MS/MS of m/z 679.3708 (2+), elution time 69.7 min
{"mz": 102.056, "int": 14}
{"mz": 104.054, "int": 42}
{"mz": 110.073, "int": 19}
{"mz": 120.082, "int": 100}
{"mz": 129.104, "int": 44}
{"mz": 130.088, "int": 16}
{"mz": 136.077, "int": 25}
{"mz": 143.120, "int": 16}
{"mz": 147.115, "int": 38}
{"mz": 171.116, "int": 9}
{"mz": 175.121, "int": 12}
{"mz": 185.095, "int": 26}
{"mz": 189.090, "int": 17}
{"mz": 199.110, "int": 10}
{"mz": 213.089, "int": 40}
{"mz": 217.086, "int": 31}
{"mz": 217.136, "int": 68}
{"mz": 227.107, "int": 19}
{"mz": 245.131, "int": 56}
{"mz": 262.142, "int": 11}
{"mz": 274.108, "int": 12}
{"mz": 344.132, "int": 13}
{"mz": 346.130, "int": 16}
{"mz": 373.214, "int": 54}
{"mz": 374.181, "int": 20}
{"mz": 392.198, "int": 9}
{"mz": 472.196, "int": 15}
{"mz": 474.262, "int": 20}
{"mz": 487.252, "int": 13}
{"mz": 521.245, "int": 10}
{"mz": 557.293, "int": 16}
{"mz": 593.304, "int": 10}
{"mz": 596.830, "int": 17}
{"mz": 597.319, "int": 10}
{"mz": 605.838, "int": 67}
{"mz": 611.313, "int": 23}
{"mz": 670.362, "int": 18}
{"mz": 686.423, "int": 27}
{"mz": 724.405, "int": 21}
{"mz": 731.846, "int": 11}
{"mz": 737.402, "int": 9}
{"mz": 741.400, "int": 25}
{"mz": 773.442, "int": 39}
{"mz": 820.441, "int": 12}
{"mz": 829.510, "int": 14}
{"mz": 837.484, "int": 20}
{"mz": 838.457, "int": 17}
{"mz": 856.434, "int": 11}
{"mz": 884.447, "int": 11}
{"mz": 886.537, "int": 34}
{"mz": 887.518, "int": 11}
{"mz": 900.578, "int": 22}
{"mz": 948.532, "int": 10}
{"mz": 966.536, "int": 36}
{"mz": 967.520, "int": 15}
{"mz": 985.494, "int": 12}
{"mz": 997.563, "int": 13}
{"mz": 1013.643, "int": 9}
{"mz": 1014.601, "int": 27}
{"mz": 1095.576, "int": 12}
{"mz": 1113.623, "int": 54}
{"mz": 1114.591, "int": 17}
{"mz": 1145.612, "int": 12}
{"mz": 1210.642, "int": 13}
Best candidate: FPFELLHTPEK
Confidence in the match: secure, 99%
Could also be: none close
Chemical formula: C66H96N14O17 | Theoretical neutral mass: 1356.7078 Da | Matched intensity: 59% | Cleavages seen: 9 of 10 | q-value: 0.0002 | Observed mass: 1356.727 Da | Termini: one end was not made by the enzyme | Order not fixed by the main ion series: P9-E10
Fragment annotation: immonium E (102.06), immonium H (110.07), immonium F (120.08), y1-H2O (129.10), y1-NH3 (130.09), y1 (147.12), internal TP-CO (171.12), internal TP (199.11), a2 (217.14), internal PE (227.11), b2 (245.13), y3 (373.21), b3-H2O (374.18), b3 (392.20), y4 (474.26), b4 (521.25), y9++ (557.29), y5-H2O (593.30), y10-H2O++ (596.83), y10-NH3++ (597.32), y10++ (605.84), y5 (611.31), p-H2O++ (670.36), y6 (724.41), internal PFELLH (737.40), y7-NH3 (820.44), y7 (837.48), y8-H2O (948.53), y8 (966.54), b8-H2O (967.52), y9-H2O (1095.58), y9 (1113.62), y10 (1210.64)

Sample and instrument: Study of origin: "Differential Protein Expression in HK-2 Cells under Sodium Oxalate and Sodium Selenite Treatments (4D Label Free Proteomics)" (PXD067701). Sample origin: Homo sapiens. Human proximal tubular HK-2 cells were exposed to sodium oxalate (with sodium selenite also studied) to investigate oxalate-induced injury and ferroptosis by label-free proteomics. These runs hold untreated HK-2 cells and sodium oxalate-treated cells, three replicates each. Urea lysis, FASP trypsin digestion; nanoLC (EASY nLC 1200, 30 cm C18, 150 min gradient) on Q Exactive HF-X, data-dependent acquisition, HCD top 60. Experimental condition: strain: HK-2; material: cells; treatment: sodium oxalate. The proteins were cleaved with trypsin. Fragmentation technique: HCD.